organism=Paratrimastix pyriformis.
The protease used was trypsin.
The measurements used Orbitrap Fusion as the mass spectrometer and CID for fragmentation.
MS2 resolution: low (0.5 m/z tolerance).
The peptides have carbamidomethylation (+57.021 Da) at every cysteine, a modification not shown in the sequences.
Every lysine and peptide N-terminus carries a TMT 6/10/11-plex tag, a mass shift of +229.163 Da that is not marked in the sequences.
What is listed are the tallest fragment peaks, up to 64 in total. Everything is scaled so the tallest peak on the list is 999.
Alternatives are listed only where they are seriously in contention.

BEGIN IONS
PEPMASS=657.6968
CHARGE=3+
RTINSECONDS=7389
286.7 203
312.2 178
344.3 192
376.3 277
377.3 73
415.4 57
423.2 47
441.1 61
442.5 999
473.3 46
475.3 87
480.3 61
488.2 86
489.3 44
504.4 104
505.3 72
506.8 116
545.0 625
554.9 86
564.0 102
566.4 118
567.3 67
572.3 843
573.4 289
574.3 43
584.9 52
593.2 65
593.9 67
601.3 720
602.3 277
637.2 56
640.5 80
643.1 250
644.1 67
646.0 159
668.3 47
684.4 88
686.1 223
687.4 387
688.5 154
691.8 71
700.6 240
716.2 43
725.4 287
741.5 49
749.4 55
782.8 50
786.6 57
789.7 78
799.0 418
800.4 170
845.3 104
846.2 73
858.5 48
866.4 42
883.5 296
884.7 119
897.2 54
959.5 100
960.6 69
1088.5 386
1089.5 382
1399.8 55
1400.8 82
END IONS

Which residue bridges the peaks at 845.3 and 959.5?
The gap equals 114.2 and corresponds to asparagine (N), which has a residue mass of 114.0.

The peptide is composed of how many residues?
The peptide is 13 residues long.

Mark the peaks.
286.7 y3(2+); 344.3 y4(2+) or b1; 376.3 y1; 377.3 y1 iso1; 442.5 y6(2+); 475.3 y2; 480.3 b6(2+); 506.8 y7(2+); 545.0 b7(2+); 554.9 y8-H2O(2+); 564.0 y8(2+); 572.3 y3; 593.2 b8(2+); 601.3 b3; 602.3 b3 iso1; 643.1 b9(2+); 686.1 y10(2+); 687.4 y4; 688.5 y4 iso1; 700.6 b10(2+); 786.6 y5; 845.3 b5; 846.2 b5 iso1; 883.5 y6; 884.7 y6 iso1; 959.5 b6; 960.6 b6 iso1; 1088.5 b7; 1399.8 b10

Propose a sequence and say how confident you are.
NAWPFNEPVDPVK
How sure: very strong
Other candidates: none found

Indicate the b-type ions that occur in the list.
b3, b5, b6, b7, b8, b9 and b10.

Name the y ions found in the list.
y1, y2, y3, y4, y5, y6, y7, y8 and y10.